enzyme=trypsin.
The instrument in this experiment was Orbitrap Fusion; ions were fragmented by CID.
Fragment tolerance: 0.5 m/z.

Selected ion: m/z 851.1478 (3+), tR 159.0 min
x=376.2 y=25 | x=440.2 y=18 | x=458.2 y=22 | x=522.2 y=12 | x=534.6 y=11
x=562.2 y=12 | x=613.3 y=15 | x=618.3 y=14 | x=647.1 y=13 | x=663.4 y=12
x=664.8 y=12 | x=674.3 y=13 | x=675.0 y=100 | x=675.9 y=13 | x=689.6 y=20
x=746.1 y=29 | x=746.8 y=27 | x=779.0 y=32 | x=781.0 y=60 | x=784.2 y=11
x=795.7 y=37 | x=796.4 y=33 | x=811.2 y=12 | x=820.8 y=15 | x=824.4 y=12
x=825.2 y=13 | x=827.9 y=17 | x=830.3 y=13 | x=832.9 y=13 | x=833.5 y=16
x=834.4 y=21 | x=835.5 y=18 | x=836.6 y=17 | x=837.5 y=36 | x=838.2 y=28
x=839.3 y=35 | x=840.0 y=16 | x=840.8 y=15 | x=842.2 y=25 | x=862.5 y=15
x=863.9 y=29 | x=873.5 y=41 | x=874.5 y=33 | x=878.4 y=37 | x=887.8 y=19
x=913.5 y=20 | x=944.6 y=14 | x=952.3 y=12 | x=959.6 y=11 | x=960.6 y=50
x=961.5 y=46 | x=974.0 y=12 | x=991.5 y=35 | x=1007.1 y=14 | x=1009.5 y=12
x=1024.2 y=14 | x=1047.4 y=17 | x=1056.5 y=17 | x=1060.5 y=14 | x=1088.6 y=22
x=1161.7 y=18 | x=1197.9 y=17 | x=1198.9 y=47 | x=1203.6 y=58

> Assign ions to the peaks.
[(376.2, "y1"), (878.4, "y5"), (675.0, "y7²⁺"), (781.0, "y9²⁺"), (974.0, "y13²⁺"), (458.2, "b2"), (862.5, "b6"), (991.5, "b7"), (1203.6, "b9"), (837.5, "b11²⁺"), (959.6, "b13²⁺"), (1024.2, "b14²⁺"), (674.3, "b4-H2O"), (440.2, "b2-H2O or y5²⁺"), (1088.6, "b15²⁺ or b8")]

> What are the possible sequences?
[+229.1629]-LDFSGIEPDIK[+229.1629]PFEEK[+229.1629] [0.99]

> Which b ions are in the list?
b2, b6, b7, b9, b11, b13 and b14.

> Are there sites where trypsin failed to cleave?
None.